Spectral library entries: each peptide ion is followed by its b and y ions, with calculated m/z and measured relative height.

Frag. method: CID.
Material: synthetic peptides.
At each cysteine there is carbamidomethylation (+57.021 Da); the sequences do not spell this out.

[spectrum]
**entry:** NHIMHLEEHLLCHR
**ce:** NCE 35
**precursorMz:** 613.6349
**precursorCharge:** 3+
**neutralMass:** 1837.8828
175.119/2 y1
183.100/1 b3++
252.109/17 b2
293.150/1 y4++
312.178/4 y2
317.150/1 b5++
349.692/2 y5++
365.193/11 b3
418.221/12 y6++
438.213/3 b7++
472.209/13 y3
482.743/11 y7++
496.234/3 b4
502.735/5 b8++
547.264/7 y8++
571.264/20 b9++
585.293/40 y4
627.806/9 b10++
633.293/3 b5
672.336/22 y10++
684.348/5 b11++
698.377/18 y5
737.856/74 y11++
746.377/3 b6
764.363/4 b12++
794.398/100 y12++
832.893/19 b13++
835.436/6 y6
862.927/1 y13++
875.419/9 b7
964.478/5 y7
1004.462/5 b8
1093.521/2 y8
1141.521/1 b9
1206.605/1 y9
1254.605/1 b10
1367.689/1 b11

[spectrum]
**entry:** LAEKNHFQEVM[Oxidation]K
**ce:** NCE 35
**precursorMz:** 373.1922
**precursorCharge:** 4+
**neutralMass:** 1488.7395
147.113/2 y1
185.128/4 b2
197.112/1 y3++
221.637/1 b4++
231.794/1 b6+++
261.633/1 y4++
278.658/1 b5++
280.817/1 b7+++
294.148/15 y2
312.153/1 y7+++
314.171/3 b3
325.663/1 y5++
347.188/5 b6++
350.168/1 y8+++
393.217/9 y3
399.540/7 b10+++
420.722/2 b7++
435.880/15 y10+++
442.266/1 b4
448.552/7 b11+++
459.559/100 y11+++
467.726/2 y7++
484.751/2 b8++
522.259/4 y4
549.272/27 b9++
556.309/1 b5
588.795/1 y9++
598.807/1 b10++
650.318/1 y5
653.316/1 y10++
672.324/1 b11++
693.368/1 b6
797.386/1 y6
840.436/1 b7

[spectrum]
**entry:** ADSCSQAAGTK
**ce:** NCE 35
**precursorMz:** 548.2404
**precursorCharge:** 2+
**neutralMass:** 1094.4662
187.071/8 b2
248.160/20 y2
274.103/27 b3
288.161/5 y6++
305.182/42 y3
376.219/54 y4
411.692/4 y8++
434.134/66 b4
447.256/27 y5
455.208/100 y9++
512.722/20 y10++
521.166/83 b5
575.315/37 y6
662.347/47 y7
720.262/5 b7
822.377/15 y8
848.320/17 b9
909.409/35 y9
949.368/19 b10

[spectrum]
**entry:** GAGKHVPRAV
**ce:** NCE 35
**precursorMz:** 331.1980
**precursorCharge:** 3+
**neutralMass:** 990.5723
118.086/1 y1
129.066/5 b2
186.087/1 b3
189.123/1 y2
221.642/15 y4++
226.124/8 b5++
271.176/13 y5++
275.658/36 b6++
314.182/3 b4
324.185/1 b7++
339.706/7 y6++
345.224/1 y3
402.235/1 b8++
403.753/1 y7++
432.264/33 y8++
442.277/100 y4
451.241/35 b5
467.783/3 y9++
541.346/3 y5
550.310/6 b6
678.405/1 y6

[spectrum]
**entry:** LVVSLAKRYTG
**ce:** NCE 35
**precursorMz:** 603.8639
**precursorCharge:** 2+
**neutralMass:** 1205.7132
177.087/1 y2
213.160/13 b2
312.228/4 b3
340.150/1 y3
348.195/2 y6++
356.242/1 b7++
399.260/4 b4
404.737/6 y7++
434.292/2 b8++
448.253/30 y8++
496.251/20 y4
497.788/100 y9++
512.344/3 b5
515.824/8 b9++
547.322/12 y10++
566.348/12 b10++
583.381/5 b6
624.346/23 y5
695.383/46 y6
711.476/1 b7
808.468/18 y7
867.577/5 b8
895.500/39 y8
994.568/26 y9
1030.641/1 b9
1093.636/1 y10
1131.688/1 b10

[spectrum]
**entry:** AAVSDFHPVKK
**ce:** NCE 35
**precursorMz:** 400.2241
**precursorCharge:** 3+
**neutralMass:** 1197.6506
138.108/1 y2++
143.081/11 b2
147.113/1 y1
236.168/1 y4++
242.150/5 b3
275.208/1 y2
304.698/1 y5++
329.182/1 b4
364.672/1 b7++
374.276/1 y3
378.232/13 y6++
435.745/4 y7++
444.209/2 b5
462.732/6 b9++
471.329/2 y4
479.261/35 y8++
526.780/2 b10++
528.795/100 y9++
564.314/6 y10++
591.277/1 b6
608.388/1 y5
728.336/1 b7
755.456/1 y6
825.389/1 b8
870.483/1 y7
924.457/1 b9